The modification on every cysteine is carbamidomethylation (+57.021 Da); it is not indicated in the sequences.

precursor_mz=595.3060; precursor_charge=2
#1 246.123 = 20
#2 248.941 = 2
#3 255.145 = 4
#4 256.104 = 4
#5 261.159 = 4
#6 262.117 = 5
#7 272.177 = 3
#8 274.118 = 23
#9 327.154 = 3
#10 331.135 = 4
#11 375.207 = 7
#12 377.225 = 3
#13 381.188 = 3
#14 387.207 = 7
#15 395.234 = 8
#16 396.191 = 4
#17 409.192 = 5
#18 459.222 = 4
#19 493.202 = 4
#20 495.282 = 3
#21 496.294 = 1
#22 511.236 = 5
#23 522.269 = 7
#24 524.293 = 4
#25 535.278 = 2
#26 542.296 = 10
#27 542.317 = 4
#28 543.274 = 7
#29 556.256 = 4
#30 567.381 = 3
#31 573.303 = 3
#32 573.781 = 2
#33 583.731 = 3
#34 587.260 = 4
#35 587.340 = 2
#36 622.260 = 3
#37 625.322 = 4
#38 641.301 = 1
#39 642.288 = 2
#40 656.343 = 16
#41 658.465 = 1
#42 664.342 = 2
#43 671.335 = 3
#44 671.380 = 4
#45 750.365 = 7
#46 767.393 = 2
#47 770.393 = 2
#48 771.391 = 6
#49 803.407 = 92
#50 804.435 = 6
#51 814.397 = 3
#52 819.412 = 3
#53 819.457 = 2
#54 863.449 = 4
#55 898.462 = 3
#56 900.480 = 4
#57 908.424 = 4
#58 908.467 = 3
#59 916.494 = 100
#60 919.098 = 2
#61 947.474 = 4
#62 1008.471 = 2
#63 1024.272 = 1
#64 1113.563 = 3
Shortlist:
- SWLFNFFTK	99%
Modified residues: none
Molecular formula: C61H80N12O13
Theoretical neutral mass: 1188.5968 Da
Precursor mass error: +0.6 ppm
Matched intensity: 67%
Backbone bonds with an ion: 5 of 8
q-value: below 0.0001
Neutral mass: 1188.597 Da
Order taken from the database: S1-W2, F7-K9
Explained peaks: 916.494 y7; 803.407 y6; 274.118 b2; 246.123 a2; 656.343 y5; 542.296 y4; 395.234 y3; 522.269 int LFNF; 387.207 b3; 543.274 y8-NH3(2+); 262.117 int FN; 256.104 b2-H2O; 524.293 y4-H2O; 396.191 int FFT; 261.159 int LF; 556.256 int FNFF; 377.225 y3-H2O

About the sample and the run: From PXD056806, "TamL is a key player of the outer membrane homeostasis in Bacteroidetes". The sample was taken from Flavobacterium johnsoniae. Sample details: medium: CYE medium. Proteins were proteolysed with trypsin. Instrument | timsTOF Pro.